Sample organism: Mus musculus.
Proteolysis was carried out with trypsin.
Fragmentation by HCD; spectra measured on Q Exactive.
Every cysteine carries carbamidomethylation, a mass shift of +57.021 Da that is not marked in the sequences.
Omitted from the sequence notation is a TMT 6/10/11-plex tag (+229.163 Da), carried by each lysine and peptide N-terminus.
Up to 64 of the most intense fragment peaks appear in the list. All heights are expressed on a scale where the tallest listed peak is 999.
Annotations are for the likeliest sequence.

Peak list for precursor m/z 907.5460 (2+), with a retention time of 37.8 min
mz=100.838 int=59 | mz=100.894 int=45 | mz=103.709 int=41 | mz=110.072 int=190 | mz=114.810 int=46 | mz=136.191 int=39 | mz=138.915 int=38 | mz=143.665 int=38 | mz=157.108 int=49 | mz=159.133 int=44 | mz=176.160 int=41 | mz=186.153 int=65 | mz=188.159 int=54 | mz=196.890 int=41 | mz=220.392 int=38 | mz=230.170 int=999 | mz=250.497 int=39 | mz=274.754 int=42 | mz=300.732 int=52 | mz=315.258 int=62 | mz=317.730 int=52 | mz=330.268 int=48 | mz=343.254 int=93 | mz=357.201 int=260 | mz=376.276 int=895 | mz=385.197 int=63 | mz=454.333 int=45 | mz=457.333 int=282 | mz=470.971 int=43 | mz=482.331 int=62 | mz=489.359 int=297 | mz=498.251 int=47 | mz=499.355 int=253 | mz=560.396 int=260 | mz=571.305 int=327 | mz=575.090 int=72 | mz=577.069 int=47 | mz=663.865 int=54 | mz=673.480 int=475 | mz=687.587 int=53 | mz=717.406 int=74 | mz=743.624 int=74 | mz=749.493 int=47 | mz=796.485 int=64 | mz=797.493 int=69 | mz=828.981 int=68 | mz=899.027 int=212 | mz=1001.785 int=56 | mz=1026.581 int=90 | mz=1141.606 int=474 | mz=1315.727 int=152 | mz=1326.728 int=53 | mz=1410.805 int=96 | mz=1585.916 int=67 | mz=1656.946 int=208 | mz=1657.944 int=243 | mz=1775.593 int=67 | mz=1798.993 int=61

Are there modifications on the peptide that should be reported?
No.

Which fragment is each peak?
376.276: y1
489.359: y2
560.396: y3
673.480: y4
1315.727: y10
343.254: b1
499.355: b2
796.485: b5
1026.581: b7
1141.606: b8
571.305: b8++
482.331: b2-NH3
315.258: a1
899.027: precursor-NH3++
230.170: intact tag

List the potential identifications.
{"LRPAETEDIAIK": "99%"}

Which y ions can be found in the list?
y1, y2, y3, y4 and y10.

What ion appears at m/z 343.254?
m/z 343.254 corresponds to b1, i.e. the first residue (L), charge 1+.

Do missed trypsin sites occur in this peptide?
None.